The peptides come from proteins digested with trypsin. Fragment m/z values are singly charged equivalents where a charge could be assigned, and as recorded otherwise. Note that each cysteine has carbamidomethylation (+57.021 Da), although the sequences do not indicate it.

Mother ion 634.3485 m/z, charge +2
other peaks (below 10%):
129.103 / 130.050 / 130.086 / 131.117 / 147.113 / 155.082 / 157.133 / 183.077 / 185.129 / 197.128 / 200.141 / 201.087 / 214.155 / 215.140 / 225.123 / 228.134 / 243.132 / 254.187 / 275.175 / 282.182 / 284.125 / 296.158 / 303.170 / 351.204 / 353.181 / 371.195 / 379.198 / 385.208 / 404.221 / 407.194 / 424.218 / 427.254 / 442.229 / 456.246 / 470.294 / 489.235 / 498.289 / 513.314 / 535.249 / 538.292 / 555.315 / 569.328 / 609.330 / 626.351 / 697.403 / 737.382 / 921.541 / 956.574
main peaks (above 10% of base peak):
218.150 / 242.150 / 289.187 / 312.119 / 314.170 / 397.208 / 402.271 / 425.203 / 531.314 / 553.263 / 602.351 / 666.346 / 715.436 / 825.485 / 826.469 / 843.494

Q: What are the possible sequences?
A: [Gln->pyro-Glu]-QAELQLAELAAK [confident, 99%]

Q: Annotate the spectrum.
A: y1 (147.113) | y2 (218.150) | y3 (289.187) | y4 (402.271) | y5 (531.314) | y6 (602.351) | y7 (715.436) | y8 (843.494) | y9 (956.574) | b2 (183.077) | b3 (312.119) | b4 (425.203) | b5 (553.263) | b6 (666.346) | b7 (737.382) | y1-H2O (129.103) | y1-NH3 (130.086) | y2-H2O (200.141) | y8-H2O (825.485) | y8-NH3 (826.469) | b4-H2O (407.194) | b5-H2O (535.249) | a2 (155.082) | a3 (284.125) | a4 (397.208) | internal-LA-CO (157.133) | internal-LA (185.129) | internal-AE (201.087) | internal-LQ-CO (214.155) | internal-EL-CO (215.140) | internal-EL-H2O (225.123) | internal-LQ (242.150) | internal-EL (243.132) | internal-AEL-H2O (296.158) | internal-AEL (314.170) | internal-ELQ-H2O (353.181) | internal-ELQ (371.195) | internal-AELA (385.208) | internal-LAEL (427.254) | internal-AELQ (442.229)

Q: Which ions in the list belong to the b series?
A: b2, b3, b4, b5, b6 and b7.

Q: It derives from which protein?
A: Myosin heavy chain, non-muscle isoform X1 (LOC113492215, A0A7E5VAS2, Trichoplusia ni), residues 1253 to 1264.